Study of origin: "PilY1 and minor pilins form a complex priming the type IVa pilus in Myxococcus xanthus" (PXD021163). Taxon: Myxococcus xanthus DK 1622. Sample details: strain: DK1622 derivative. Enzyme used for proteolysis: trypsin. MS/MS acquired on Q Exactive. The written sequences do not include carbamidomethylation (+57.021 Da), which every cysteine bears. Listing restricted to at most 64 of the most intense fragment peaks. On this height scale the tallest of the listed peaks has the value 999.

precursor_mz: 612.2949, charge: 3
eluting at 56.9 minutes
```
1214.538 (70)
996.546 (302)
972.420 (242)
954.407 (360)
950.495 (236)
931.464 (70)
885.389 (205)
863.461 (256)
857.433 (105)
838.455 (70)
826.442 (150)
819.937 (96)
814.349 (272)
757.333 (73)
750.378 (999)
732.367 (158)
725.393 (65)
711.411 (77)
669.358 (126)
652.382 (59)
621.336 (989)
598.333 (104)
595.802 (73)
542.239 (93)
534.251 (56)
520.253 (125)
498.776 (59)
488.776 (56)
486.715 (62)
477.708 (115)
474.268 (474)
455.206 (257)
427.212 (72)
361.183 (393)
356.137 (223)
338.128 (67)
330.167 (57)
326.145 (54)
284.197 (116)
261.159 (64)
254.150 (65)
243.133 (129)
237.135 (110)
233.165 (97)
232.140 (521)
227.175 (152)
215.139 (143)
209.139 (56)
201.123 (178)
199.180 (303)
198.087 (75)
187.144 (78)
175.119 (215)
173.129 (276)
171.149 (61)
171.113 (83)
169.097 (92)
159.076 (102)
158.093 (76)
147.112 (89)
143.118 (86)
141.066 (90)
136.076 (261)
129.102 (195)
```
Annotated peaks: {"y1 +R": 175.119, "y2 +G": 232.140, "y3 +E": 361.183, "y4 +L": 474.268, "y5 +F": 621.336, "y6 +E": 750.378, "y7 +L": 863.461, "y8 +S": 950.495, "b3 +MSH": 356.137, "b4 +V": 455.206, "b5 +S": 542.239, "b8 +TGG": 757.333, "b9 +G": 814.349, "b10 +A": 885.389, "b11 +S": 972.420, "b11^2+": 486.715, "b13 +LE": 1214.538, "y1-NH3": 158.093, "y6-H2O": 732.367, "b3-H2O": 338.128, "b11-H2O": 954.407, "b11-H2O^2+": 477.708, "b12-H2O^2+": 534.251, "a4": 427.212, "int. TG-H2O": 141.066, "int. TG": 159.076, "int. SL-CO": 173.129, "int. SL": 201.123, "int. HV-CO": 209.139, "int. LE-CO": 215.139, "int. FL-CO": 233.165, "int. HV": 237.135, "int. LE": 243.133, "int. FL": 261.159, "int. SLE": 330.167}
Peptide: MSHVSTGGGASLEFLEGR, 99%
Error: -2.8 ppm
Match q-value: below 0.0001
Protein: Phosphoglycerate kinase (pgk, Q1D8J0)
Precursor neutral mass: 1833.863 Da